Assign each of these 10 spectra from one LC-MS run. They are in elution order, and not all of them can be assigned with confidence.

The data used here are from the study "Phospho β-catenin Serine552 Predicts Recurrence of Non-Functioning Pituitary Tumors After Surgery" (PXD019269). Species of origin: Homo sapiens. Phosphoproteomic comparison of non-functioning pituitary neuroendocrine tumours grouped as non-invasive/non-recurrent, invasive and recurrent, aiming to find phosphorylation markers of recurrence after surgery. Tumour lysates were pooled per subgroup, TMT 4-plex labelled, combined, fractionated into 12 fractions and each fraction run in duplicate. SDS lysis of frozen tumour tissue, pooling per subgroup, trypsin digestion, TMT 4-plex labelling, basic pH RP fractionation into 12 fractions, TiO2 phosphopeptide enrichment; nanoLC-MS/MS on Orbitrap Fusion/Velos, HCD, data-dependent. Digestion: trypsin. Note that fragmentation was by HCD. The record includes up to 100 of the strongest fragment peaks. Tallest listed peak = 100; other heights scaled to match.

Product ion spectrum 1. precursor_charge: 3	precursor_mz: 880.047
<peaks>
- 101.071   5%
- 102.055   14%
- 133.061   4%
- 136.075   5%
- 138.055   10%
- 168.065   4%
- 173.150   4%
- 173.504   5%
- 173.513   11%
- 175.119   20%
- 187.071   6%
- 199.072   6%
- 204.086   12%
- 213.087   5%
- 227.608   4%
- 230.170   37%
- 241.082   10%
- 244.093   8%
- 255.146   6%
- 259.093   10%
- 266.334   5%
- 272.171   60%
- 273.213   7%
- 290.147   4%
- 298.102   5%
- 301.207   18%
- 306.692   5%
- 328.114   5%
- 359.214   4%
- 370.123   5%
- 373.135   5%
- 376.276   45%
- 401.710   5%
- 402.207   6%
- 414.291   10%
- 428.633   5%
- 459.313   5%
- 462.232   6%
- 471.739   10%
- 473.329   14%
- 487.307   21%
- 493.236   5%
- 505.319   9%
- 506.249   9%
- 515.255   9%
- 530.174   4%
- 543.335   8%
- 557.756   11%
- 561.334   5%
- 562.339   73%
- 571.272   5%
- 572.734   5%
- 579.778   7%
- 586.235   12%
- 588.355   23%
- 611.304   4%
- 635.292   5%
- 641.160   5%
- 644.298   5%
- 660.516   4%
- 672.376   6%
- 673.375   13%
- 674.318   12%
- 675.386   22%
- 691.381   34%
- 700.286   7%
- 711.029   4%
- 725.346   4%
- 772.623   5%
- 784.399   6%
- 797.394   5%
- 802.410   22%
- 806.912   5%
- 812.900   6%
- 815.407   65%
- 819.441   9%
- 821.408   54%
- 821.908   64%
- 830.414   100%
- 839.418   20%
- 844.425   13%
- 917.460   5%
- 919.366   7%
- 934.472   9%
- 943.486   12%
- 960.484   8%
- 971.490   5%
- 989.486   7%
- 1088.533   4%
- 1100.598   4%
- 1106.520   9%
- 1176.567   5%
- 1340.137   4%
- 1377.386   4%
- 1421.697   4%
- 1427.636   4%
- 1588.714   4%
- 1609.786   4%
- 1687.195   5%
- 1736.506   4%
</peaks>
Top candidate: (tmt)-TGVTSTS(ph)DSEEEGDDQEGEK(tmt) 0.45; or (tmt)-TGVTST(ph)SDSEEEGDDQEGEK(tmt) 0.40; or (tmt)-TGVTSTSDS(ph)EEEGDDQEGEK(tmt) 0.10
Localization is not certain.
From protein: PC4 and SFRS1-interacting protein (PSIP1, O75475)
Location: 267-286
Labelled peaks (best match): immonium Q 101.07, immonium E 102.06, tag ion 230.17, int. DQE 373.14, y1 376.28, y5-NH3²⁺ 401.71, a3 459.31, b3 487.31, y2 505.32, y3 562.34, b4 588.36, y4-H2O 673.38, b5 675.39, y4 691.38, y5-NH3 802.41, y5 819.44, y6 934.47, b8-H3PO4 960.48, y8 1106.52, b10-H3PO4 1176.57

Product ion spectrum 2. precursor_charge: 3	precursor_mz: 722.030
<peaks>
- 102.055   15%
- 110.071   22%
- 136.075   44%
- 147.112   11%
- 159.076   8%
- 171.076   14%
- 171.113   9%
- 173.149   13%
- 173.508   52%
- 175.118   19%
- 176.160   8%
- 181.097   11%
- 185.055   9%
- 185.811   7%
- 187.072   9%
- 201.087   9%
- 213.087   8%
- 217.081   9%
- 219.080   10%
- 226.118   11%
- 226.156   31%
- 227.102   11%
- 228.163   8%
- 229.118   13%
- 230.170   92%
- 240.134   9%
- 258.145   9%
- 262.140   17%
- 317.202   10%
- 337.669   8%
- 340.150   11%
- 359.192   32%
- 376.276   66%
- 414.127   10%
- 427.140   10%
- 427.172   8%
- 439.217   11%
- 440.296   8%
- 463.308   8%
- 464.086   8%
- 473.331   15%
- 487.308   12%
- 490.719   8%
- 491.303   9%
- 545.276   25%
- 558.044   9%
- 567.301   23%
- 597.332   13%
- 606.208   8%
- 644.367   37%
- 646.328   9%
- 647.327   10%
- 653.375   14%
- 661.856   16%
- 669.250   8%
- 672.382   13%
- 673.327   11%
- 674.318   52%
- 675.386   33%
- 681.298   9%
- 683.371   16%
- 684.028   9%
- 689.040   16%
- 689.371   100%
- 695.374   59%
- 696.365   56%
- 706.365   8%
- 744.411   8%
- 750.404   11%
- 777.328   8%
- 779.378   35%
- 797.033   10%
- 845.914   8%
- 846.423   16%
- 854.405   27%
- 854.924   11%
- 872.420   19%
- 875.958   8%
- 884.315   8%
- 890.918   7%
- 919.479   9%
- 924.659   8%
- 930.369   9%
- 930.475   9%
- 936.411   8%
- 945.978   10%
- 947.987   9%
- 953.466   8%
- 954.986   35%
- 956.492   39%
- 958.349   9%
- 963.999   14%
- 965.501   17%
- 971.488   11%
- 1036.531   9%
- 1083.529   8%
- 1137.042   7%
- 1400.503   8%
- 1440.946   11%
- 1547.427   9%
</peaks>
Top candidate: (tmt)-SYSPDGK(tmt)ES(ph)PSDK(tmt) 0.99
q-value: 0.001
From protein: Matrin-3 (MATR3, P43243)
Location: 596-608
Labelled peaks: immonium E 102.06, immonium Y 136.08, tag ion 230.17, b1 317.20, y1 376.28, y2 491.30, b3 567.30, b7²⁺ 597.33, y8-H3PO4²⁺ 644.37, b8²⁺ 661.86, y4 675.39, p-H3PO4³⁺ 689.37, b9-H3PO4²⁺ 696.37, y5-H3PO4 744.41, y10-H3PO4²⁺ 750.40, b5 779.38, b12-H3PO4²⁺ 845.91

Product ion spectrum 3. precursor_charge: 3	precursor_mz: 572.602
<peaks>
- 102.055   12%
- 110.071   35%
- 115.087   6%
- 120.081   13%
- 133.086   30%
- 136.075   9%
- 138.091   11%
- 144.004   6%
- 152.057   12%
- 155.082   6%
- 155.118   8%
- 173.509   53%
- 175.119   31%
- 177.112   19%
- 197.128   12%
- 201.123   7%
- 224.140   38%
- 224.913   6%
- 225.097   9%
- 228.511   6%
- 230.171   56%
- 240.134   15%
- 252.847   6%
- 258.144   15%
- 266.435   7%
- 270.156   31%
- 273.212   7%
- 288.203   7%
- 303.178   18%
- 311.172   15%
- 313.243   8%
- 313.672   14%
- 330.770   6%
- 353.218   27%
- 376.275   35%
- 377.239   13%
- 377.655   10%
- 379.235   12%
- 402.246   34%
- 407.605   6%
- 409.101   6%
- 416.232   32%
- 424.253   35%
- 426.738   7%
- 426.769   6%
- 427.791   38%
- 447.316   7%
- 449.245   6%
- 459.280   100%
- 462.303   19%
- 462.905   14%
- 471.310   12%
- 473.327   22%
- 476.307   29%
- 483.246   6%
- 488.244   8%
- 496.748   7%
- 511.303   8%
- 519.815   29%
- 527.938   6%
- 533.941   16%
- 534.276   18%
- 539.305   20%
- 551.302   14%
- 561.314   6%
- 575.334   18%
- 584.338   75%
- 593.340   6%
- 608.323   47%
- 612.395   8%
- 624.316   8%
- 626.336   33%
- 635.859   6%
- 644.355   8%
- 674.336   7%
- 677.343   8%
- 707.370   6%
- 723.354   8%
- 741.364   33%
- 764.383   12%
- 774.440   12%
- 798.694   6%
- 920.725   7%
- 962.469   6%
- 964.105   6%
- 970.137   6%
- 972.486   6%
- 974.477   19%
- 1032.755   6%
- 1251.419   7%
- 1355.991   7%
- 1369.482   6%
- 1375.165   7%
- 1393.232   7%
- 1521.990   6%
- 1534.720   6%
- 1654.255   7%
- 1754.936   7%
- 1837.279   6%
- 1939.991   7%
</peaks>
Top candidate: (tmt)-FSSGSS(ph)IDSHVQR 0.65; or (tmt)-FSSGS(ph)SIDSHVQR 0.30
Localization is not certain.
From protein: Small G protein signaling modulator 2 (SGSM2, O43147)
Location: 632-644
Labelled peaks (best match): immonium H 110.07, immonium F 120.08, y1 175.12, tag ion 230.17, y4²⁺ 270.16, y2 303.18, y5²⁺ 313.67, b1 377.24, y3 402.25, y4 539.31, b3 551.30, b4 608.32, y5 626.34, b5-H2O 677.34, y6-H2O 723.35, y6 741.36, b6-H3PO4 764.38

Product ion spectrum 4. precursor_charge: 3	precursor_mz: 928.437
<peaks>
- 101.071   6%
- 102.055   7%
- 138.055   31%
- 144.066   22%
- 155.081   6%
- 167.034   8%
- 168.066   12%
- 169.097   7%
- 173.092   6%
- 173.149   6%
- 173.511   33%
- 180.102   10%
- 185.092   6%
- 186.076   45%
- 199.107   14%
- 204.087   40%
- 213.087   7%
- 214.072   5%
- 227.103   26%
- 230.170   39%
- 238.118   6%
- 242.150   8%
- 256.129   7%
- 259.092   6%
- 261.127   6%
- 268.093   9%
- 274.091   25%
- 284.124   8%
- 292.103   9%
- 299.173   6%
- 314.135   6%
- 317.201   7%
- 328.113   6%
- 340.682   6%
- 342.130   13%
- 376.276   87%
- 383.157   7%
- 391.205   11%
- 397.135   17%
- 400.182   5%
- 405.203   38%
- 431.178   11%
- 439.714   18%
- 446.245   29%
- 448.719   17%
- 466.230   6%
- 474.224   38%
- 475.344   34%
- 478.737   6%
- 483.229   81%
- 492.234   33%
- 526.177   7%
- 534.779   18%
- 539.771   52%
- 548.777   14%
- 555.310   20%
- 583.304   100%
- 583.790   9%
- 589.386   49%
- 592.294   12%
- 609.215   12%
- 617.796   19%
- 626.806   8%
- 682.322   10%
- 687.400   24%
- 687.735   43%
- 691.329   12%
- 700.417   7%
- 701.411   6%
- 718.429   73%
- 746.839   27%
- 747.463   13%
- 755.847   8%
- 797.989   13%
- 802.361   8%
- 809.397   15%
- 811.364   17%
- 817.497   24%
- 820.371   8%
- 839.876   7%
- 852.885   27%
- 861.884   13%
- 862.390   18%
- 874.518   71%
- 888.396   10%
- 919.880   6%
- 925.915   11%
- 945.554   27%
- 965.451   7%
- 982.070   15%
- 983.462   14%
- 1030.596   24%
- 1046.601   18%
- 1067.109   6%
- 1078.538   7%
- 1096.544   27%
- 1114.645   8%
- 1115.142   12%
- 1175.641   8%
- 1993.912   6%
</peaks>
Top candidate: (tmt)-SEHPESSLSS(ph)EEETAGVENVK(tmt) 0.90; or (tmt)-SEHPESSLS(ph)SEEETAGVENVK(tmt) 0.10
Localization is not certain.
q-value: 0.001
From protein: Receptor-type tyrosine-protein phosphatase N2 (PTPRN2, Q92932)
Location: 428-448
Labelled peaks (best match): immonium E 102.06, int. TA-H2O 155.08, int. TA 173.09, int. PE-CO 199.11, int. PE 227.10, tag ion 230.17, int. EE 259.09, int. PES 314.14, b1 317.20, b4²⁺ 340.68, y1 376.28, int. GVEN 400.18, b5²⁺ 405.20, int. EETA 431.18, b6-H2O²⁺ 439.71, b2 446.25, b6²⁺ 448.72, y2 475.34, b7-H2O²⁺ 483.23, b7²⁺ 492.23, b8-H2O²⁺ 539.77, b8²⁺ 548.78, a3 555.31, b3 583.30, y3 589.39, b9²⁺ 592.29, b10-H3PO4²⁺ 626.81, b11-H3PO4²⁺ 691.33, y4-H2O 700.42, y4 718.43, b12-H3PO4²⁺ 755.85, b5 809.40, y5 817.50, b13-H3PO4²⁺ 820.37, y6 874.52, b14²⁺ 919.88, y7 945.55, b7-H2O 965.45, b7 983.46, y8 1046.60, b8-H2O 1078.54, b8 1096.54, y9 1175.64

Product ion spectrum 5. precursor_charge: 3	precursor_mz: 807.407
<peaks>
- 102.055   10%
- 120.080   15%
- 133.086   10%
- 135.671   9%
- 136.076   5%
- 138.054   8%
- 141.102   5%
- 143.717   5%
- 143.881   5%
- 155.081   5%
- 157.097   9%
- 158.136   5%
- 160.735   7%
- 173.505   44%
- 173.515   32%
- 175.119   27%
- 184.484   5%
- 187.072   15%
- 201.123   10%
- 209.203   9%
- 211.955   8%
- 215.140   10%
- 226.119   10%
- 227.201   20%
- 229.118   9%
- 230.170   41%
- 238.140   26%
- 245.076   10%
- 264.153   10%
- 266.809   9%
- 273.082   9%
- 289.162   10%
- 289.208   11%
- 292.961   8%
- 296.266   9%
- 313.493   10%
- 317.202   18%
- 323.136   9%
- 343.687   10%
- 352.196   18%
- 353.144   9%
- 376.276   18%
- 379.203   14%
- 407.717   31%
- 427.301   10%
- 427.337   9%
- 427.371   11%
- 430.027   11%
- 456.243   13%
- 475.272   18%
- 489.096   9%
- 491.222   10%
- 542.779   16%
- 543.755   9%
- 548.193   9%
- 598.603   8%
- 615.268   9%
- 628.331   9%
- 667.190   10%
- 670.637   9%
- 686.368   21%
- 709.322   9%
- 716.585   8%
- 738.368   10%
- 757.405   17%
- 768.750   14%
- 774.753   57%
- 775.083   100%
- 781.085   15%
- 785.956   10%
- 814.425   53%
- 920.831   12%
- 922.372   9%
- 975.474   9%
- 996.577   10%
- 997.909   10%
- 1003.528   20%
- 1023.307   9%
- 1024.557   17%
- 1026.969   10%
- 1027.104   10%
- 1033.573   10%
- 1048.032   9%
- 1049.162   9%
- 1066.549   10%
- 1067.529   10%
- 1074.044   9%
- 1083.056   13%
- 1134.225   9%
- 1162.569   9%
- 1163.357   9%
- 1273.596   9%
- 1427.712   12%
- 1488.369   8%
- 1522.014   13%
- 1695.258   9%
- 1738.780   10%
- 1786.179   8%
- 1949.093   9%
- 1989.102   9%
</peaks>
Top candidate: (tmt)-SPSGGAAGPLLTPSQS(ph)LDGSRR 0.60; or (tmt)-SPSGGAAGPLLTPS(ph)QSLDGSRR 0.25
Localization is not certain.
From protein: BTB/POZ domain-containing protein KCTD12 (KCTD12, Q96CX2)
Location: 185-206
Labelled peaks (best match): y1 175.12, int. AGP 226.12, tag ion 230.17, y4²⁺ 238.14, a1 289.21, b1 317.20, y6²⁺ 352.20, y4 475.27, y10-H3PO4²⁺ 542.78, b6 686.37, b7 757.41, p-H3PO4³⁺ 774.75, p-H3PO4³⁺ isotope 775.08, b8 814.43, y21-H3PO4²⁺ 1003.53, b10 1024.56

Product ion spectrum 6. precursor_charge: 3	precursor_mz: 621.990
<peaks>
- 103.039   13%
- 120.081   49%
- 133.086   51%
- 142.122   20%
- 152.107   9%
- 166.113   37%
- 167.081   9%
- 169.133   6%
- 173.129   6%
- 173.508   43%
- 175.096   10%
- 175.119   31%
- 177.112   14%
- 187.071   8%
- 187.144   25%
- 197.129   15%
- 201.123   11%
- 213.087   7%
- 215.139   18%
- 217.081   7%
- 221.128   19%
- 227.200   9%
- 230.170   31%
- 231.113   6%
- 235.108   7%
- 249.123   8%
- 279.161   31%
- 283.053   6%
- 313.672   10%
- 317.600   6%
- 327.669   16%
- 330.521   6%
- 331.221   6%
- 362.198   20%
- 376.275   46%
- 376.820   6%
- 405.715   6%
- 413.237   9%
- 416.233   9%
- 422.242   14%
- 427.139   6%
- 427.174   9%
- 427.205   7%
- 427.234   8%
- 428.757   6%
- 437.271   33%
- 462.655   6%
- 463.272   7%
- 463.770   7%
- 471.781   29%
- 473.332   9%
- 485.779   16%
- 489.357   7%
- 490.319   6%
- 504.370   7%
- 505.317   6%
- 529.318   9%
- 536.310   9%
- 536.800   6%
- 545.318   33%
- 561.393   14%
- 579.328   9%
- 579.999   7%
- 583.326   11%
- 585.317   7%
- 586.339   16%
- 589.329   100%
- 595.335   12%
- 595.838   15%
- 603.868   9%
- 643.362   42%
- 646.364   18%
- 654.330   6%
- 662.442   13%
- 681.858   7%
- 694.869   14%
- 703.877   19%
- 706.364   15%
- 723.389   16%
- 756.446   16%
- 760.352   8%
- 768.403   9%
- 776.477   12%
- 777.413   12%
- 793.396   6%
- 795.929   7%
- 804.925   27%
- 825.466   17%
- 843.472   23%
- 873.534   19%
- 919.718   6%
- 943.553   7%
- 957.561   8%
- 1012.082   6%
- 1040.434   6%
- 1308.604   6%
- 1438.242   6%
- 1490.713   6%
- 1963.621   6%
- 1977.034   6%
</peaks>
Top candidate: (tmt)-GEIGGLSLSPS(ph)PERR 0.98
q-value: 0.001
From protein: Scavenger receptor class F member 2 (SCARF2, Q96GP6)
Location: 643-657
Labelled peaks: y2²⁺ 166.11, y1 175.12, tag ion 230.17, y4²⁺ 279.16, y5-H3PO4²⁺ 313.67, y2 331.22, y6-H3PO4²⁺ 362.20, y7-H3PO4²⁺ 405.72, b2 416.23, b3 529.32, b4 586.34, p-H3PO4³⁺ 589.33, b5 643.36, y6-H3PO4 723.39, b6 756.45, b7-H2O 825.47, b7 843.47

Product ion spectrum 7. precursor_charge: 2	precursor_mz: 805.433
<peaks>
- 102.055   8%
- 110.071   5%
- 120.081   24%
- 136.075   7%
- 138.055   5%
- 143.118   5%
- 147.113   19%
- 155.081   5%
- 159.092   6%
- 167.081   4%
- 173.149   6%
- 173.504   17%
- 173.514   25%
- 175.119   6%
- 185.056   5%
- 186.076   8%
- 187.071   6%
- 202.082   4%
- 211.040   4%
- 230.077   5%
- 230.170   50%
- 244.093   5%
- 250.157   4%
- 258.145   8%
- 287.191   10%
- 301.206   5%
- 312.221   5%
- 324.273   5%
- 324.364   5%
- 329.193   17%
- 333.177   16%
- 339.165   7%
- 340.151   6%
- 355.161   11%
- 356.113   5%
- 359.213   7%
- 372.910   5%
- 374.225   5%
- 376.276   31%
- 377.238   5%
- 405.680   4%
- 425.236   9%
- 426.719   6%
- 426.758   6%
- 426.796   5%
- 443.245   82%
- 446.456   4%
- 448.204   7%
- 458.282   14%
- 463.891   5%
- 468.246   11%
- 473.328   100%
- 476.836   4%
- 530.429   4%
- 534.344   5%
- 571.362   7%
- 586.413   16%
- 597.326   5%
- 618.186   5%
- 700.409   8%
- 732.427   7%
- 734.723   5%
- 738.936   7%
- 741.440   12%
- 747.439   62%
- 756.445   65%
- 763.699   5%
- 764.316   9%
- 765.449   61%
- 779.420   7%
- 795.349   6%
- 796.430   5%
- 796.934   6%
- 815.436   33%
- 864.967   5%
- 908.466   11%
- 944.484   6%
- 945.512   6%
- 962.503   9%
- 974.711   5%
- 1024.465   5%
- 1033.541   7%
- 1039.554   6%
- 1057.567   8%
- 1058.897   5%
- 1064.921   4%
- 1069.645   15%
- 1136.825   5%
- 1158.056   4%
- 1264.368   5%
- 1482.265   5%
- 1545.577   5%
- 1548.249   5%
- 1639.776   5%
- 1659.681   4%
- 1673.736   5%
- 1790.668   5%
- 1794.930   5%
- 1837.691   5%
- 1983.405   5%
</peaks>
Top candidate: (tmt)-GSS(ph)PGSLEIPK(tmt) 0.99
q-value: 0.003
From protein: Ral GTPase-activating protein subunit alpha-1 (RALGAPA1, Q6GYQ0)
Location: 859-869
Labelled peaks: immonium E 102.06, tag ion 230.17, int. GSL 258.15, b1 287.19, b2 374.23, y1 376.28, b3-H3PO4 443.25, y2 473.33, y3 586.41, int. PGSLEI 597.33, p-H3PO4²⁺ 756.45, b6-H2O 764.32, p-H2O²⁺ 796.43, p-H2O²⁺ isotope 796.93, b9-H3PO4 1039.55, y8 1069.65

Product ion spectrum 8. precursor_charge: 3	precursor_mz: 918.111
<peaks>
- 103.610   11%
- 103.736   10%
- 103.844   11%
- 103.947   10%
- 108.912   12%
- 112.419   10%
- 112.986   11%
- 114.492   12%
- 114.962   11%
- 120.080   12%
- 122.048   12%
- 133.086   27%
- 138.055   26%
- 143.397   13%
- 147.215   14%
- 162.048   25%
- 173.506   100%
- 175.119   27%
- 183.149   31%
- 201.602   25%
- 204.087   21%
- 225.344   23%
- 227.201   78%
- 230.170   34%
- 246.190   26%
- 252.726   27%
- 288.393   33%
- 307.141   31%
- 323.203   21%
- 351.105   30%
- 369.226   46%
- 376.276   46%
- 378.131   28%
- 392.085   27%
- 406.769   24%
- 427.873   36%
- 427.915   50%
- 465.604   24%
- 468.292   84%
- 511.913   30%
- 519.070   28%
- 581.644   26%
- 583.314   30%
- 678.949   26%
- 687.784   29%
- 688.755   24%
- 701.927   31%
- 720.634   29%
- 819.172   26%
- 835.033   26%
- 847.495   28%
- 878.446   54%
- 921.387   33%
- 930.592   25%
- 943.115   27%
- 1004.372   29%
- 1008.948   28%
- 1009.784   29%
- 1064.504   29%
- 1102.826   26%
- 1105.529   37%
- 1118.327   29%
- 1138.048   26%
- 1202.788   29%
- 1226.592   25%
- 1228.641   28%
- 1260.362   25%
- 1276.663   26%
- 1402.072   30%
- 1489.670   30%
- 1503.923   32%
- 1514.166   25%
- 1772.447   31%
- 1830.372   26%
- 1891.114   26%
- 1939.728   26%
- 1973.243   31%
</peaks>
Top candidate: (tmt)-ES(ph)PFSTSASPLLSGSQHFDVPPR 0.80; or (tmt)-ESPFSTSAS(ph)PLLSGSQHFDVPPR 0.05
Localization is not certain.
From protein: Exportin-1 (XPO1, O14980)
Location: 383-405
Labelled peaks (best match): immonium F 120.08, y1 175.12, tag ion 230.17, y3 369.23, y4 468.29, y5 583.31, b9-H3PO4 1105.53, y11 1226.59

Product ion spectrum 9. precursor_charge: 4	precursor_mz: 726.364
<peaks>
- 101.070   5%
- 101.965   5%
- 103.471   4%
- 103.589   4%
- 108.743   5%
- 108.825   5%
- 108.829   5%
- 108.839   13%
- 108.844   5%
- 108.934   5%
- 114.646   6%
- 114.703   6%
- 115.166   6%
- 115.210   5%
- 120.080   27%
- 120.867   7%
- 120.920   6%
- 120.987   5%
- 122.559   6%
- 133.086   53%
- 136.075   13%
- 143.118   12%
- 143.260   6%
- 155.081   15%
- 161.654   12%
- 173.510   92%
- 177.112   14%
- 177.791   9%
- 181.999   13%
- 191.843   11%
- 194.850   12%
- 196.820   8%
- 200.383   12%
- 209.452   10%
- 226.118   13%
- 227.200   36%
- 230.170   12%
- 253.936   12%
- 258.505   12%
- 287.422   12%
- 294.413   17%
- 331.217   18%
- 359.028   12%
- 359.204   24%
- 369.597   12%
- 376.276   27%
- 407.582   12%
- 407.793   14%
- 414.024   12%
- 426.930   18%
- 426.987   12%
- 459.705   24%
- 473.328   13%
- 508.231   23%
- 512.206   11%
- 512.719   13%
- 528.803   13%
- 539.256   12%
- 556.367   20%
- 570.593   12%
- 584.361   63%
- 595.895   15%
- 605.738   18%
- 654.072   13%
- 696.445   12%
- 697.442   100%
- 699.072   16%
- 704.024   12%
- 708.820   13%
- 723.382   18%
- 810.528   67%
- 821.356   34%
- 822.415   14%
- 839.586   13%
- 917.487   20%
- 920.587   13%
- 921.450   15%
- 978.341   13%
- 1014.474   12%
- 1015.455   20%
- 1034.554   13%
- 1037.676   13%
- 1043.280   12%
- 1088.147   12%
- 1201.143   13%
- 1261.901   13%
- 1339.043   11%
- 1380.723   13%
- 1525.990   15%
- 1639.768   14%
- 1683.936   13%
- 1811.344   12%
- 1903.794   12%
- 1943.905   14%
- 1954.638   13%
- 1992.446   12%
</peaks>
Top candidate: (tmt)-TPGVLLPGAGGAAGFGM(ox)TSPPPPTS(ph)PSR 0.80; or (tmt)-TPGVLLPGAGGAAGFGM(ox)TSPPPPT(ph)SPSR 0.05
Localization is not certain.
Labelled peaks (best match): immonium F 120.08, int. PGA 226.12, tag ion 230.17, b1 331.22, y3 359.20, y8²⁺ 459.71, y9²⁺ 508.23, a4 556.37, b4 584.36, b5 697.44, y7-H3PO4 723.38, b6 810.53, y7 821.36, y9-H3PO4 917.49, y9 1015.46

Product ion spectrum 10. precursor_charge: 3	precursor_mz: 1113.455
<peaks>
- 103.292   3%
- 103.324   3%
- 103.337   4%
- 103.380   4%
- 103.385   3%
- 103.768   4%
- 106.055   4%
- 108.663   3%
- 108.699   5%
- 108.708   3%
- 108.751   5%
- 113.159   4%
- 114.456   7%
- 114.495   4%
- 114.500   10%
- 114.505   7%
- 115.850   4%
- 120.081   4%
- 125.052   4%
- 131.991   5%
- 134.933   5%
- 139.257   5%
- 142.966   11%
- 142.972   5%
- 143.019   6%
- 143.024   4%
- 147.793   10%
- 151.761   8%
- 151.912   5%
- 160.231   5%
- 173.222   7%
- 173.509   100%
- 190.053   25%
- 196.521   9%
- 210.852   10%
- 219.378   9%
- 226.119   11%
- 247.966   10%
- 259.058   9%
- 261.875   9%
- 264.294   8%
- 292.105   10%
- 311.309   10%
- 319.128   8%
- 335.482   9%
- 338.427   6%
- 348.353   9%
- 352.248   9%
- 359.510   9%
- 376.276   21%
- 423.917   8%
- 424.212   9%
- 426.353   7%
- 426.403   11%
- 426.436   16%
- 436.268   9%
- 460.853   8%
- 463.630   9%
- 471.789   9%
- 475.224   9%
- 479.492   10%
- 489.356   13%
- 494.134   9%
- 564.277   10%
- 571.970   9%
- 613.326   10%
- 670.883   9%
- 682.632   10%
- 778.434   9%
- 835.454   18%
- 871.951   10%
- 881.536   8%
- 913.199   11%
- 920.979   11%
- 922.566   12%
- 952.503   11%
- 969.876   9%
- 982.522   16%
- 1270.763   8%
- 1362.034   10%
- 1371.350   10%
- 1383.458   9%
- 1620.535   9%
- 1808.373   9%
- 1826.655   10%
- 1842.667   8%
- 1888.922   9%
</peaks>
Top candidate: (ac)-MEDS(ph)MDMDMS(ph)PLRPQNYLFGC(cam)ELK(tmt) 0.25; or (ac)-MEDSMDMDMS(ph)PLRPQNY(ph)LFGC(cam)ELK(tmt) 0.20; or (ac)-MEDS(ph)MDMDMSPLRPQNY(ph)LFGC(cam)ELK(tmt) 0.10
Localization is not certain.
Labelled peaks (best match): immonium F 120.08, y1 376.28, y2 489.36, y4 778.43, y5 835.45, y6 982.52